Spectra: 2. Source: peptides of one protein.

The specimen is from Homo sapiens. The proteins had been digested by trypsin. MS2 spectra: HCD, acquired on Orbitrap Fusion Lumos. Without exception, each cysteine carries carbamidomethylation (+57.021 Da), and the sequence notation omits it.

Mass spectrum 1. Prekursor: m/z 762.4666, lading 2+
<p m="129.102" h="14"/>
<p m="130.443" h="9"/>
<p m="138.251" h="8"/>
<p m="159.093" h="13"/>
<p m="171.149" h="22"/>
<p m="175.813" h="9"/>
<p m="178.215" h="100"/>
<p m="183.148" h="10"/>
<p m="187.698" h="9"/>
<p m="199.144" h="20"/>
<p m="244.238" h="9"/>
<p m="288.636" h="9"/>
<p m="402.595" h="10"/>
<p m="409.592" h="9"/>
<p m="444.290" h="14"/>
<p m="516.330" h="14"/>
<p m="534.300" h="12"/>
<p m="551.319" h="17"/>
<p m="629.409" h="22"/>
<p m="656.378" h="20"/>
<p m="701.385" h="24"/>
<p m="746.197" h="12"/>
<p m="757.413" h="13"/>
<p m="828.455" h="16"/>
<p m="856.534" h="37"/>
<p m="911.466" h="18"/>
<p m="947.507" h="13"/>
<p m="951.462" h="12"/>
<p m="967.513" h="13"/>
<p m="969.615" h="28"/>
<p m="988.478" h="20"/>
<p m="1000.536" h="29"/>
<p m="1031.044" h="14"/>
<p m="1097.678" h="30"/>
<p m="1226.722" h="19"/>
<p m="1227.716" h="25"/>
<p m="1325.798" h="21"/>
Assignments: y_3 +VK(gg)R (516.330); y_4 +L (629.409); y_6 +NL (856.534); y_7 +L (969.615); y_8 +Q (1097.678); y_9 +E (1226.722); y_10 +V (1325.798); b_2 +VV (199.144); a_2 (171.149); y_9 M+1 (1227.716)
Peptide: VVVEQLNLLVK(gg)R
Posterior probability: 0.99

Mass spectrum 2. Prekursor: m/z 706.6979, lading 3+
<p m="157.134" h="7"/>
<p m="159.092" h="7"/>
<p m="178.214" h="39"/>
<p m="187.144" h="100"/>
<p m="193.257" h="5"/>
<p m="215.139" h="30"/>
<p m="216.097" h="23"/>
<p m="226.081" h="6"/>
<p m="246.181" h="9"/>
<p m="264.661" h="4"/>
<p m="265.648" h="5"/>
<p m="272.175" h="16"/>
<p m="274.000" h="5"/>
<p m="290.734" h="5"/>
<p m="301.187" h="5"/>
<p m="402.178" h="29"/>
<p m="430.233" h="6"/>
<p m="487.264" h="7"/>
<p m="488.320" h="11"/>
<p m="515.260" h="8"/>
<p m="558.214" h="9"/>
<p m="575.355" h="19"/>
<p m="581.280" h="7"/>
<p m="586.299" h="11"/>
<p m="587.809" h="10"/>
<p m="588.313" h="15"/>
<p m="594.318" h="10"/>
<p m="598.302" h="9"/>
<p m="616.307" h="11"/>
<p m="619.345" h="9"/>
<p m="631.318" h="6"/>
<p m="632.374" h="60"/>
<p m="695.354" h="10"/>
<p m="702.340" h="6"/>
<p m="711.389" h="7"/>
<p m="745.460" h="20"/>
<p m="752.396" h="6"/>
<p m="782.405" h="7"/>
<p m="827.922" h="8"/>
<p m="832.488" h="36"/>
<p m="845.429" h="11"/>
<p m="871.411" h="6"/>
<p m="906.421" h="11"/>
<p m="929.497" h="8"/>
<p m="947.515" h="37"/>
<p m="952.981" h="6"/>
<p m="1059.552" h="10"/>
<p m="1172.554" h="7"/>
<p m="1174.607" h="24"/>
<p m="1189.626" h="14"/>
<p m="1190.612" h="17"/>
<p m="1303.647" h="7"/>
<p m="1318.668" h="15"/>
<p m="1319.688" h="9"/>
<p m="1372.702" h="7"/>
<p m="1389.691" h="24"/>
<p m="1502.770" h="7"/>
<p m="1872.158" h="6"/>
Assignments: y_2 +VK (246.181); y_3 +K(gg) (488.320); y_4 +S (575.355); y_5 +G (632.374); y_6 +L (745.460); y_7 +S (832.488); y_8 +D (947.515); y_10 +NQ (1189.626); y_11 +E (1318.668); y_12 +A (1389.691); y_12(2+) (695.354); y_13 +I (1502.770); b_2 +TL (215.139); b_4 +SQ (430.233); b_5 +W (616.307); y_8-H2O (929.497); y_10-H2O(2+) (586.299); b_5-H2O (598.302); b_6-H2O (711.389); b_7-H2O (782.405); a_2 (187.144); a_5 (588.313); prec(2+) (1059.552); SQ internal (216.097); SQW internal (402.178); LSQW internal (515.260); imm W (159.092)
Peptide: TLSQWIAENQDSLGSK(gg)VK
Posterior probability: 0.99

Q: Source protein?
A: Mannose-6-phosphate isomerase (MPI, P34949).

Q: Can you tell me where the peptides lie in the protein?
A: TLSQWIAENQDSLGSKVK (70-87), VVVEQLNLLVKR (208-219).

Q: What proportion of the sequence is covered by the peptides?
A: 7% of the sequence (30 out of 423 residues).